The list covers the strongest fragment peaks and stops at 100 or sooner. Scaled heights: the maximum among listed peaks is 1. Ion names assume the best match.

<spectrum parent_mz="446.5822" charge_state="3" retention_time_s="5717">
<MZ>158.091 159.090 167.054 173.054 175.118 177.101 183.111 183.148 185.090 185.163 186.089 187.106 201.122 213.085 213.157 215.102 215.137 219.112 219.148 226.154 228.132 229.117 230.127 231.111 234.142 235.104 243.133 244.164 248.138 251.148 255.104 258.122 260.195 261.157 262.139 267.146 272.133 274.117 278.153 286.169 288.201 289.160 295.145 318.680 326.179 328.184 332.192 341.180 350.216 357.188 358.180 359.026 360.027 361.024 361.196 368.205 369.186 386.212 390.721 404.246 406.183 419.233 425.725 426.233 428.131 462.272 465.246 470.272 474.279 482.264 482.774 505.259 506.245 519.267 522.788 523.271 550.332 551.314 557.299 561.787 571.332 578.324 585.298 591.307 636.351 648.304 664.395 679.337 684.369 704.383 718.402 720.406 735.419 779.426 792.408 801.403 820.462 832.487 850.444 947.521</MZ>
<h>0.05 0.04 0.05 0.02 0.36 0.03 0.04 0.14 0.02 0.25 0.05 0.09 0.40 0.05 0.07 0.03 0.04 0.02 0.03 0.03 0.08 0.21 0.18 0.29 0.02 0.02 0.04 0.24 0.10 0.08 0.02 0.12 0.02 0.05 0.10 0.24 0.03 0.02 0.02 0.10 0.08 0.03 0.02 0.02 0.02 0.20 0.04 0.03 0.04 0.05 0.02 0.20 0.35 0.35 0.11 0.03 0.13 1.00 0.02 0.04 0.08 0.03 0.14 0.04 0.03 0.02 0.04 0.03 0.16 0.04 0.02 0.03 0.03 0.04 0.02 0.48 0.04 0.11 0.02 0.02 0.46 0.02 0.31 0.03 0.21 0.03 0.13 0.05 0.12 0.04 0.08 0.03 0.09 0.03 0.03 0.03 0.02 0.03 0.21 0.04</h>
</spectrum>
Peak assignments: y(1) +R 175.118, y(2) +N 289.160, y(3) +P 386.212, y(4) +H 523.271, y(4)^2+ 262.139, y(5) +L 636.351, y(5)^2+ 318.680, y(6) +V 735.419, y(7) +D 850.444, y(7)^2+ 425.725, y(8)^2+ +I 482.264, y(1)-17 158.091, y(2)-17 272.133, y(3)-17 369.186, y(4)-18 505.259, y(4)-17 506.245, y(6)-17 718.402, b(2)-18 258.122, b(3)-18 357.188, b(4)-18 470.272, b(5)-18 585.298, b(6)-18 684.369, a(2) 248.138, int VID 328.184, int VLH 350.216
Possible identities:
1. QFVIDVLHPNR (prob. 99%)
Modifications: none
Chemical formula: C61H96N18O16
Precursor error: -0.3 ppm
Matched intensity: 40%
Measured neutral mass: 1336.725 Da
Order not shown by the fragments: Q1-V3

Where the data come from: Digestion was done with trypsin. These are HCD spectra acquired on Q Exactive.